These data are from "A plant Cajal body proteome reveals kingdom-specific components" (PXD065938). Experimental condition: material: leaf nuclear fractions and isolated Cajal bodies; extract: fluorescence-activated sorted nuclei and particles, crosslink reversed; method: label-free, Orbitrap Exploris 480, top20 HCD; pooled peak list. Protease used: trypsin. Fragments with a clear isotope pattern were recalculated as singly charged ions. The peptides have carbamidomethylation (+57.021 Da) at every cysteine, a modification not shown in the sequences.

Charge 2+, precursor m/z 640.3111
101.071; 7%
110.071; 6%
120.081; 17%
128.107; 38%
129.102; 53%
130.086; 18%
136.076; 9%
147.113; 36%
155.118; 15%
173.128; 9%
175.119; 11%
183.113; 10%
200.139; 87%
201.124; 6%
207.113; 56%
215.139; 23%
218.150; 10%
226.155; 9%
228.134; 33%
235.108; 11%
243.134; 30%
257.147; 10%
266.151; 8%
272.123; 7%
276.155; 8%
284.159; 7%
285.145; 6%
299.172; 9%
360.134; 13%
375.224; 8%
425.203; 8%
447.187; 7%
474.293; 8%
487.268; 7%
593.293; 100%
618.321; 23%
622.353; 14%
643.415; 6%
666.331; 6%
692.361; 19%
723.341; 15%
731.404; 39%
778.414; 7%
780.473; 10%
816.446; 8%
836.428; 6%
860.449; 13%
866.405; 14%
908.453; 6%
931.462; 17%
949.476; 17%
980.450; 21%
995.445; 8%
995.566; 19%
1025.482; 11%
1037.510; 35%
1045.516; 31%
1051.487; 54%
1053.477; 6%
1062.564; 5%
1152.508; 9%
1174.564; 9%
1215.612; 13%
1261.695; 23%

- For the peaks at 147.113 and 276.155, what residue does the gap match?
  Delta = 129.042; match: glutamate (E) (residue mass 129.043).

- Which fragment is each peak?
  [(120.081, "imm(F)"), (129.102, "y1-18"), (130.086, "y1-17"), (147.113, "y1"), (207.113, "a2"), (235.108, "b2"), (276.155, "y2"), (375.224, "y3"), (474.293, "y4"), (816.446, "y7"), (1045.516, "y9"), (1174.564, "y10-18")]

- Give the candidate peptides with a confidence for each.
    SFNDNDIVVEK: very strong, 99%